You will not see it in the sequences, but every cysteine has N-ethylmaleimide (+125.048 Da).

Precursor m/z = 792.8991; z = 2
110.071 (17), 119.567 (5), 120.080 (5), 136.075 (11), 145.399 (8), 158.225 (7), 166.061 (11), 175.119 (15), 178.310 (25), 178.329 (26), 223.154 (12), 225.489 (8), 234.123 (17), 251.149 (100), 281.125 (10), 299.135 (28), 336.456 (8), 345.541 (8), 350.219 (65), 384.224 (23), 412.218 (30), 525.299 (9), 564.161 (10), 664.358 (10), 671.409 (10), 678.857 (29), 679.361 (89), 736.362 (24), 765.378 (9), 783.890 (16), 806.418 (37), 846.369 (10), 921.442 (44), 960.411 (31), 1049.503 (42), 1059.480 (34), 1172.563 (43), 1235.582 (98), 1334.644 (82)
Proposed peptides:
1. LHVWQN[Deamidated]SWGLSTR | confident, 99%
PTMs: deamidation on N6
Chemical formula: C72H105N21O20
Precursor neutral mass: 1583.784 Da
Assigned peaks:
  110.07 imm(H)
  175.12 y(1)
  223.15 a(2)
  251.15 b(2)
  350.22 b(3)
  664.36 b(5)
  736.36 y(12)++
  783.89 parent-H2O++
  806.42 y(7)
  921.44 y(8)
  1049.50 y(9)
  1235.58 y(10)
  1334.64 y(11)

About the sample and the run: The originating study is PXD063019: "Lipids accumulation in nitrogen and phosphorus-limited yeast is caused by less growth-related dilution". Organisms in this study: Yarrowia lipolytica and Rhodotorula toruloides. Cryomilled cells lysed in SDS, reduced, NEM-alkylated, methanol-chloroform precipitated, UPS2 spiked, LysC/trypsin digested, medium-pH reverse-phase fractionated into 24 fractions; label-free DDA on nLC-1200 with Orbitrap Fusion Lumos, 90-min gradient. Sample details: strain: IFO0880; material: cells; method: label-free data-dependent acquisition, Orbitrap Fusion Lumos. The proteins were cleaved with trypsin. Ion dissociation was performed by HCD.